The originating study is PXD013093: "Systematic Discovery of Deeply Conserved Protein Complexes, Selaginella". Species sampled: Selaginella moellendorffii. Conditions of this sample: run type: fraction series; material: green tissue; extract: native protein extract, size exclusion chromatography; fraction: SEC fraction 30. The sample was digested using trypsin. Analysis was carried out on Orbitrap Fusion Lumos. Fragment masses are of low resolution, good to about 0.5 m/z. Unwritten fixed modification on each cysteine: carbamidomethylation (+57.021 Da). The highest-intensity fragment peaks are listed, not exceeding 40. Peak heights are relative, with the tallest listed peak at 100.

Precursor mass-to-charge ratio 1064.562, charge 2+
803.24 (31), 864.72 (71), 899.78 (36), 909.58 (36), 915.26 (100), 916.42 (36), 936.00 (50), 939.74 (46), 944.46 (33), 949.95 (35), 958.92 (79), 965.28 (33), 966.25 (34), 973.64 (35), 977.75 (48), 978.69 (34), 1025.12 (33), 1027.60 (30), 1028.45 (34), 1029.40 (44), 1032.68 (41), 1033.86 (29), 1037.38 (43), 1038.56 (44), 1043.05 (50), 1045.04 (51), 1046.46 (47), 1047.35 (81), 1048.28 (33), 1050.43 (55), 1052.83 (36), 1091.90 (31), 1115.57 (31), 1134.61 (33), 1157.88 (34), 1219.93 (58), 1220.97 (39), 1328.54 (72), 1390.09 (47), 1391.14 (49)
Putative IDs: {"IVSPNEVAVELIDSGGSQSVK": "90%"}
Modifications: none
Formula: C91H154N24O34
Cleavages seen: 6 of 20
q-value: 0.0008
Taxon: Selaginella moellendorffii
Measured neutral mass: 2127.109 Da
Residues the ladder does not order: I1-V2, P4-V7, A8-V9, E10-L11, D13-K21
Peaks accounted for: 915.26 [y18²⁺]; 958.92 [y19²⁺]; 864.72 [y9]; 1219.93 [y12]; 1391.14 [y14 iso1]; 977.75 [y10]; 1390.09 [y14]; 1220.97 [y12 iso1]; 909.58 [b9]; 978.69 [y10 iso1]